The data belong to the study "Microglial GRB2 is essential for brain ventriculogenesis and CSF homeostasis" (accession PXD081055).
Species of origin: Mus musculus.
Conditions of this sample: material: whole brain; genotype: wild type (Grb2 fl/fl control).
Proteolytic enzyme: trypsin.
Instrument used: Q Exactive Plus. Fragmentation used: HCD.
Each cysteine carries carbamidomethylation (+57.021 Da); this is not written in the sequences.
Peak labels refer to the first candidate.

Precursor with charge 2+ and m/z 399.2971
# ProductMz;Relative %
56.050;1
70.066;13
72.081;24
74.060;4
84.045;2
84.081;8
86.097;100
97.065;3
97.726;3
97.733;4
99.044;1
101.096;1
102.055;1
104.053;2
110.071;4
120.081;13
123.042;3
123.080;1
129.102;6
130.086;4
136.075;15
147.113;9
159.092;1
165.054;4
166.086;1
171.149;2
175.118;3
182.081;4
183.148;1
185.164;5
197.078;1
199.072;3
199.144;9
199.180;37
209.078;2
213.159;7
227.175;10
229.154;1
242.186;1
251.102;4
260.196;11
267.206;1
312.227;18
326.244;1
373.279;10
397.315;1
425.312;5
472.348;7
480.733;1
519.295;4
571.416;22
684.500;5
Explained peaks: 147.113: y1, 260.196: y2, 373.279: y3, 472.348: y4, 571.416: y5, 684.500: y6, 227.175: b2, 326.244: b3, 425.312: b4, 129.102: y1-H2O, 130.086: y1-NH3, 242.186: y2-H2O, 199.180: a2, 397.315: a4, 171.149: int. VV-CO, 185.164: int. IV-CO, 199.144: int. VV, 213.159: int. IV, 312.227: int. IVV, 72.081: immonium V, 84.081: immonium K-NH3, 86.097: immonium L/I
Top hit: LIVVIIK
Match confidence: 0.75
Competing matches: LLVVLIK - 0.10; LLVVILK - 0.10
These differ only by I and L, which have the same mass.
Measured neutral mass: 796.580 Da